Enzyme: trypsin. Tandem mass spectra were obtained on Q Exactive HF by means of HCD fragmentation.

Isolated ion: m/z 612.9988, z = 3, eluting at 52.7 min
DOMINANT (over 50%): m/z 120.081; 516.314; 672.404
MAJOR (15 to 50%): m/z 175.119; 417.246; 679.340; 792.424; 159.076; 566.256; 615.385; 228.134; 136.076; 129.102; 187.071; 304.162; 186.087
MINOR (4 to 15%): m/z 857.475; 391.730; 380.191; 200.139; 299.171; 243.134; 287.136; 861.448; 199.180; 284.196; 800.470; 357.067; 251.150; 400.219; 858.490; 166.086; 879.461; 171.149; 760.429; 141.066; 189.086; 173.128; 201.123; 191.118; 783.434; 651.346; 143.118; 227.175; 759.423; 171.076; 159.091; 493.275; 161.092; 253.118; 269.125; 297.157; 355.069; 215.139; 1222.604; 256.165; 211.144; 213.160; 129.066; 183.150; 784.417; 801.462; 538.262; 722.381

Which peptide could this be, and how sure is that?
DALEHLLSTGQGVVLER
Match confidence: almost certain, 99%

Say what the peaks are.
159.076: a(2); 161.092: internal ST-CO; 171.076: internal ST-H2O; 173.128: internal LS-CO; 175.119: y(1); 186.087: internal GQ; 187.071: b(2); 189.086: internal ST; 199.180: internal LL-CO; 201.123: internal LS; 213.160: internal VL; 215.139: internal LE-CO; 227.175: internal LL; 243.134: internal LE; 251.150: internal HL; 256.165: internal GVV; 287.136: y(2)-NH3; 304.162: y(2); 380.191: internal LEH; 391.730: y(7)-H2O 2+; 400.219: y(3)-NH3; 417.246: y(3); 493.275: internal LEHL; 516.314: y(4); 538.262: a(5); 566.256: b(5); 615.385: y(5); 651.346: a(6); 672.404: y(6); 679.340: b(6); 783.434: y(7)-NH3; 792.424: b(7); 800.470: y(7); 861.448: b(8)-H2O; 879.461: b(8); 1222.604: b(12)

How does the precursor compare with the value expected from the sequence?
With a calculated m/z of 612.9987, the error comes to +0.2 ppm.

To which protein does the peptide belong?
NADH dehydrogenase [ubiquinone] 1 alpha subcomplex subunit 10, mitochondrial (Ndufa10, Q99LC3), residues 145 to 161.

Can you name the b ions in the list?
b2, b5, b6, b7, b8 and b12.